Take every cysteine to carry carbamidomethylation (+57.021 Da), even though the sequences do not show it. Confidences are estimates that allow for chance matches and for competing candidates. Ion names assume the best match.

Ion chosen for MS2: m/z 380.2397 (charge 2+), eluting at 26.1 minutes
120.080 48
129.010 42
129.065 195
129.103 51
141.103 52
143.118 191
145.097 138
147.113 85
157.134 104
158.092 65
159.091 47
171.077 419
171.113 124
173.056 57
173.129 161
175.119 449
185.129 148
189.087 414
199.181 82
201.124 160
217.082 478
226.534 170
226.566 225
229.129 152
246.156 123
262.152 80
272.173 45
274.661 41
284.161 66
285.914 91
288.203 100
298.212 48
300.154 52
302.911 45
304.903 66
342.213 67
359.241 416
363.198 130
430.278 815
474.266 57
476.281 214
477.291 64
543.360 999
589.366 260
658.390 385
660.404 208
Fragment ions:
143.118  a2
158.092  y1-NH3
171.113  b2
175.119  y1
262.152  y2
298.212  internal AIL
363.198  y3
476.281  y4
589.366  y5
660.404  y6
Peptide: VAILTSR
Estimated confidence: 99%
Elemental formula: C33H62N10O10 | Calculated monoisotopic mass: 758.4650 Da | Error: -0.3 ppm | Matched intensity: 21% | Bonds covered: 6 of 6 | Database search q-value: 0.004 | Source protein: Zn(2)-C6 fungal-type domain-containing protein (FOMPIDRAFT_1030155, S8ECK2) | Protein positions: 93-99 | Neutral mass: 758.465 Da | Residues the ladder does not order: none

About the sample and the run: organism=Fomitopsis pinicola. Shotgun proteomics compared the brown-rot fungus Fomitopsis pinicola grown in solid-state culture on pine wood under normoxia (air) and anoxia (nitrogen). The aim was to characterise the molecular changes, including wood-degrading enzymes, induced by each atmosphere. Enzyme used for proteolysis: trypsin. Measured on Orbitrap Exploris 480.